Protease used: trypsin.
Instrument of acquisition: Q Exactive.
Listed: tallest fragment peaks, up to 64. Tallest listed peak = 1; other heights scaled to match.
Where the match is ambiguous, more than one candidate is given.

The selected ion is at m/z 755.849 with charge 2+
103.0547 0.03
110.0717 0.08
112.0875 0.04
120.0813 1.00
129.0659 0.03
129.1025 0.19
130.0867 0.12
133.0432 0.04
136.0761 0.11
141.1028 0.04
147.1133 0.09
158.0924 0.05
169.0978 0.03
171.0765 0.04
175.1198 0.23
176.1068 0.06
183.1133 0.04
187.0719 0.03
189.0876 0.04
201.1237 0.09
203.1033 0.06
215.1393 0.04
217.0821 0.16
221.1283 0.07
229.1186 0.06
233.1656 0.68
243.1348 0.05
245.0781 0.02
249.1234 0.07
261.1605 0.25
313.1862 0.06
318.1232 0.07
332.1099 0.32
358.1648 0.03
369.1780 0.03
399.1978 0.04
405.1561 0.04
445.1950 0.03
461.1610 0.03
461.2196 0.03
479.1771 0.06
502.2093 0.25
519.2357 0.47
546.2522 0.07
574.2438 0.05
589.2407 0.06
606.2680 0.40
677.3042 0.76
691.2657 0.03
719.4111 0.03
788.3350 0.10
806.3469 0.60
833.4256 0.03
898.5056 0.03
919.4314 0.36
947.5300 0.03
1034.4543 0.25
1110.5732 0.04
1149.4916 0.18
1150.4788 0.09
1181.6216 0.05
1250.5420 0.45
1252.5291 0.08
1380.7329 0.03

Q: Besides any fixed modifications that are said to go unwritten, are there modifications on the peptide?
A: Yes, this peptide has carbamidomethylation on C12.

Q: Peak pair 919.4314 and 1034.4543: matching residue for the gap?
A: Observed difference: 115.0229. Matching residue: aspartate (D). Residue mass: 115.0269.

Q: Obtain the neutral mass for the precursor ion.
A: (m/z − 1.00728) × 2 = 1509.683 Da.

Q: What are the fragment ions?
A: 175.1198 is y_1 +R | 519.2357 is y_4 +PSC[Carbamidomethyl] | 606.2680 is y_5 +S | 677.3042 is y_6 +A | 806.3469 is y_7 +E | 919.4314 is y_8 +L | 1034.4543 is y_9 +D | 1149.4916 is y_10 +D | 1250.5420 is y_11 +T | 261.1605 is b_2 +LF | 158.0924 is y_1-NH3 | 318.1232 is y_2-NH3 | 405.1561 is y_3-NH3 | 502.2093 is y_4-NH3 | 589.2407 is y_5-NH3 | 788.3350 is y_7-H2O | 233.1656 is a_2 | 189.0876 is TD-CO internal | 201.1237 is DL-CO internal | 215.1393 is LE-CO internal | 217.0821 is TD internal | 221.1283 is FT-CO internal | 229.1186 is DL internal | 243.1348 is LE internal | 249.1234 is FT internal | 332.1099 is TDD internal | 358.1648 is DLE internal | 445.1950 is TDDL internal | 479.1771 is FTDD internal | 112.0875 is imm R-NH3 | 120.0813 is imm F | 133.0432 is imm C(cam)

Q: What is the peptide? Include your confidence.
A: LFTDDLEASPSC[Carbamidomethyl]R [99%]

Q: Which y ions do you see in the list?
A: y1, y4, y5, y6, y7, y8, y9, y10 and y11.

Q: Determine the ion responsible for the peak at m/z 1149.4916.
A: m/z 1149.4916 is labelled y_10, which refers to the last 10 residues (DDLEASPSCR), charge 1+.

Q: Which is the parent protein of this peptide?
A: Guanine deaminase (HMPREF9195_01258, A0AA87TF22, Treponema medium), residues 113 to 125.

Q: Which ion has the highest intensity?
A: The ion imm F gives the peak at m/z 120.0813; it corresponds to the immonium ion of phenylalanine.